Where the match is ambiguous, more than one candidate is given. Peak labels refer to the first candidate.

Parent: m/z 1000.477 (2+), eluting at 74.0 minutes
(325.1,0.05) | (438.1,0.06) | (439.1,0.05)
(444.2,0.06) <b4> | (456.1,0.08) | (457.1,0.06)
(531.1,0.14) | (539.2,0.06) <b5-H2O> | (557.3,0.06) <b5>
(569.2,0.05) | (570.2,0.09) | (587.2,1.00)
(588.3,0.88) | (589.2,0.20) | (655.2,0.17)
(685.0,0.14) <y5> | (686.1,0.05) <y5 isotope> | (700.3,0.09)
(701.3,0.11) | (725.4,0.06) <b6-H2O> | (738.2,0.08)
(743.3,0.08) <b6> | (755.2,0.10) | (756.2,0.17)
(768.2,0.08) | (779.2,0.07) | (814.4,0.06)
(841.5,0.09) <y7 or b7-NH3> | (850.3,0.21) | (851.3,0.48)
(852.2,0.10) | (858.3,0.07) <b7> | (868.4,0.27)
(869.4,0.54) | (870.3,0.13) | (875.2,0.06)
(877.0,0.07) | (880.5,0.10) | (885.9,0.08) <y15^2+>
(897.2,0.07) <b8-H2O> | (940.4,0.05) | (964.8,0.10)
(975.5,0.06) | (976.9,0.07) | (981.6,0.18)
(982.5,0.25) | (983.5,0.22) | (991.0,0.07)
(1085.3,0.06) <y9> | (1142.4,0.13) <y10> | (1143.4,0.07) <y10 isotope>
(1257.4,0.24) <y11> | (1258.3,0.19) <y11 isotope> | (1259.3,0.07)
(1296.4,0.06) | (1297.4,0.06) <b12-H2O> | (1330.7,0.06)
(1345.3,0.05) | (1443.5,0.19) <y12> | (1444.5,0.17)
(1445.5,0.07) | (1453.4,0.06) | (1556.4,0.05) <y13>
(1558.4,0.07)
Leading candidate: TQTIIWN(deam)GPM(ox)GVFEFDK (confidence 99%)
Modified residues: deamidation on N7 and oxidation on M10 | Bonds covered: 7 of 16 | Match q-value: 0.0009 | Order not fixed by the main ion series: T1-Q2, T3-I4, P9-V12, F13-K17

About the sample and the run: Peptides were produced with trypsin as the protease. The peptide ions were fragmented by CID. Fragments were measured at unit resolution, so match them within 0.5 m/z.